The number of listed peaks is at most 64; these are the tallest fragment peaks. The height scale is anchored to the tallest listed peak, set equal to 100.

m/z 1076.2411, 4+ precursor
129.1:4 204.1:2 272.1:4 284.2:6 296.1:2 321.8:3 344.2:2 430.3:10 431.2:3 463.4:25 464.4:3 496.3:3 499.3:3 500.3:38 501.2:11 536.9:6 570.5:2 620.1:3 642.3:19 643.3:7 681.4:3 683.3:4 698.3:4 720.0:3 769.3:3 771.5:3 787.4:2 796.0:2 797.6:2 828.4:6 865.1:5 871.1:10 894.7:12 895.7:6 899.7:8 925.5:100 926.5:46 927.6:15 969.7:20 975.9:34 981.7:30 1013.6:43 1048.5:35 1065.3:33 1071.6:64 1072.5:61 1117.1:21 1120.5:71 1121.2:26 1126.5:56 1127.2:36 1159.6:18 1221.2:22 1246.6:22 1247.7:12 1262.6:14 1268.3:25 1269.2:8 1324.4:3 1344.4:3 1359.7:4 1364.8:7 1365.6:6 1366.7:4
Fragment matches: y4 (430.3); y6 (642.3); y6(2+) (321.8); y7 (771.5); y8 (828.4); y9 (925.5); y9(2+) (463.4); y10(2+) (536.9); y11 (1159.6); y12 (1246.6); y30(3+) (1065.3); y36(3+) (1268.3); b4 (500.3); b6 (698.3); b23(3+) (871.1); b24(3+) (894.7); b29(3+) (1048.5); b31(3+) (1126.5); b6-17 (681.4); b20-18(2+) (1127.2); a1 (129.1); parent-18(4+) (1071.6); y4 M+1 (431.2); b4 M+1 (501.2); y6 M+1 (643.3); y9 M+1 (926.5); y12 M+1 (1247.7)
Peptide candidates:
- RDLDPTPADQYSGPSEHRTFDHSASSSLSSFPGEPDSAPR with an M+1 precursor [75%]
- RDLDPTPADQYSGPSEHR(cit)TFDHSASSSLSSFPGEPDSAPR [10%]
Protein: Protein Shroom2 (Shroom2, A2ALU4) | Location: 721-760 | Measured neutral mass: 4300.935 Da (M+1 peak)

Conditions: Sample from Mus musculus. Conditions of this sample: strain: TX1072 female embryonic stem cell line or derived clone; material: embryonic stem cell nuclear extract; extract: anti-FLAG immunoprecipitation, on-bead digest. Peptides were produced with trypsin as the protease. Mass spectrometer: Orbitrap Fusion. Fragmentation method: HCD. MS2 resolution: low (0.5 m/z tolerance).